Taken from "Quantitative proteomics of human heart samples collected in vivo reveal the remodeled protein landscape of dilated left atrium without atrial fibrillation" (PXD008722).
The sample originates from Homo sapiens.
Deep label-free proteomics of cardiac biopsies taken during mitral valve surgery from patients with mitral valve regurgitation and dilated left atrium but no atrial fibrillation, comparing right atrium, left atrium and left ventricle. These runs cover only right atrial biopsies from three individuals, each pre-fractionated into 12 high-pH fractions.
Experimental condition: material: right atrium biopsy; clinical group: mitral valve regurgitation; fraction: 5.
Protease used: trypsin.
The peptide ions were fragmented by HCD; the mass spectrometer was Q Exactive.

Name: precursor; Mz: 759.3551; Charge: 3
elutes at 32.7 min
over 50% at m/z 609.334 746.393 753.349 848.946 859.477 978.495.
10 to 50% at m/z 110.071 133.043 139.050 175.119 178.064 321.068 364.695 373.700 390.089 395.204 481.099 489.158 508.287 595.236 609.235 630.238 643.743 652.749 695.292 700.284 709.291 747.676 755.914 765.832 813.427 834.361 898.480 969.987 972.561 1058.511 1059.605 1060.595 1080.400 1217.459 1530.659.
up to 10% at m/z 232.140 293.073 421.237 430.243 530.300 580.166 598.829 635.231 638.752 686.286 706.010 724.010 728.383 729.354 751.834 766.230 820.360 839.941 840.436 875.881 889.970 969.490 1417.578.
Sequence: C(cam)C(cam)C(cam)VADRTGHSLLHTLYGR [99%]
Error: +1.1 ppm
Matched intensity: 82%
Bonds covered: 16 of 18
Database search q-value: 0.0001
Organism: Homo sapiens
Order not fixed by the main ion series: R7-G9
What each peak is:
y6 746.393
y17^2 978.495
y5 609.334
y15^2 848.946
y7 859.477
p-H2O^3 753.349
b11^2 652.749
y16^2 898.480
b2 321.068
immonium H 110.071
y13^2 755.914
b11-H2O^2 643.743
b12-H2O^2 700.284
b12^2 709.291
b3 481.099
a1 133.043
b10^2 609.235
y8 972.561
y6^2 373.700
b13^2 765.832
y4 508.287
b9 1080.400
y17-NH3^2 969.987
y18^2 1058.511
y14^2 813.427
y6-H2O^2 364.695
b13 1530.659
y3 395.204
y1 175.119
b10 1217.459
b14^2 834.361
y9^2 530.300
y17-H2O^2 969.490
y15-NH3^2 840.436
a2 293.073
y18^3 706.010
y6-H2O 728.383
y15-H2O^2 839.941
b4 580.166
b15-H2O^2 875.881
y2 232.140
y16-NH3^2 889.970
y10^2 598.829
y7-H2O^2 421.237
b12 1417.578
y7^2 430.243
b6 766.230